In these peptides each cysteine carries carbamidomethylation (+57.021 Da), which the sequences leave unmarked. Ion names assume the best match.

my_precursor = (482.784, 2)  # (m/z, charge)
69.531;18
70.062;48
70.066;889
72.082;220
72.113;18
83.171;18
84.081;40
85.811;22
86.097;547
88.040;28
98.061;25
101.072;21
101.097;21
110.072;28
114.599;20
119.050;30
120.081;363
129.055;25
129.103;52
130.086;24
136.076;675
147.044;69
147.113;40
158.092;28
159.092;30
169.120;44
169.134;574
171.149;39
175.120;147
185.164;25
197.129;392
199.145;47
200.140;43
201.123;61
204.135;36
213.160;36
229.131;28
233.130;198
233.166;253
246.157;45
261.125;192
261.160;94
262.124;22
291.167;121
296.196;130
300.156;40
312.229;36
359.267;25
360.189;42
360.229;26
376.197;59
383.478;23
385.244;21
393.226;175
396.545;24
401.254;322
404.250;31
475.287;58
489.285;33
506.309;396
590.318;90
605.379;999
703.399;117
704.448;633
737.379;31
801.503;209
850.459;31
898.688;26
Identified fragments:
- 175.12: y(1)+
- 246.16: y(2)+
- 393.23: y(3)+
- 506.31: y(4)+
- 605.38: y(5)+
- 704.45: y(6)+
- 801.50: y(7)+
- 401.25: y(7)++
- 261.13: b(2)+
- 360.19: b(3)+
- 158.09: y(1)-NH3+
- 229.13: y(2)-NH3+
- 376.20: y(3)-NH3+
- 489.29: y(4)-NH3+
- 233.13: a(2)+
- 169.13: int PV-CO
- 171.15: int VV-CO
- 185.16: int VL-CO
- 197.13: int PV
- 199.15: int VV
- 213.16: int VL
- 233.17: int LF-CO
- 261.16: int LF
- 296.20: int PVV
- 312.23: int VVL
- 360.23: int VLF
- 70.07: imm. P
- 72.08: imm. V
- 86.10: imm. L/I
- 120.08: imm. F
- 136.08: imm. Y
Putative IDs: {"YPVVLFAR": "99%"}
Modifications: none | Formula: C48H73N11O10 | Monoisotopic mass: 963.5542 Da | Bond coverage: 7 of 7 | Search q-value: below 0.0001 | Protein match: F-box domain-containing protein (FUG_LOCUS511648, A0A4E9EIX3) | Protein positions: 1160-1167 | Species: Gibberella zeae | Order taken from the database: none

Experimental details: Biological source: Fusarium graminearum. Recorded for this sample: extract: stress granule-enriched fraction. Enzymatic digestion was performed using trypsin. The experiment used Q Exactive as its mass spectrometer.